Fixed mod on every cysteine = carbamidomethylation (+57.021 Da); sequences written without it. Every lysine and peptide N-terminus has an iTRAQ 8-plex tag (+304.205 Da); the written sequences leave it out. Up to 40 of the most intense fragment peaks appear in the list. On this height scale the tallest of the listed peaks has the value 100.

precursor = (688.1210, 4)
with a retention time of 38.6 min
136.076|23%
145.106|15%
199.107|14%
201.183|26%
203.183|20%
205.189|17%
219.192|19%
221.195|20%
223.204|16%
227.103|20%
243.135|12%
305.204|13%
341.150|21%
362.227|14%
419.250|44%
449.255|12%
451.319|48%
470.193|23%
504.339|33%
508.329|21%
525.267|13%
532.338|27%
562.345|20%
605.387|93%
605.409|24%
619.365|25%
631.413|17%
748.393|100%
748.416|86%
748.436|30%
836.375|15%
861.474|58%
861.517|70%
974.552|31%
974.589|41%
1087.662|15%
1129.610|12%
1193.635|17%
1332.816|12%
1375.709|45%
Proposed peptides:
- SGLGELILPENEPGSSIM(ox)PGK - 0.90
Mods: oxidation on M18
Formula: C106[13C]14H201N29[15N]2O39S
Calculated mass: 2748.4829 Da
Error: -10.2 ppm
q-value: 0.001
Taxon: Felis catus
Precursor neutral mass: 2748.455 Da
Peak labels: y3 605.387, b5 748.416, y1 451.319, b7 974.589, b4 619.365, y2 508.329, b3 562.345, y9 1193.635, b8 1087.662, b2 449.255

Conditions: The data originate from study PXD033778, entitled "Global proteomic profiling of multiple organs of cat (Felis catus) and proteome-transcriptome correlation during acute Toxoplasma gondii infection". Sample origin: Felis catus. Sample details: time: 7 days post-infection. Proteins were digested with trypsin. Instrument of acquisition: TripleTOF 5600.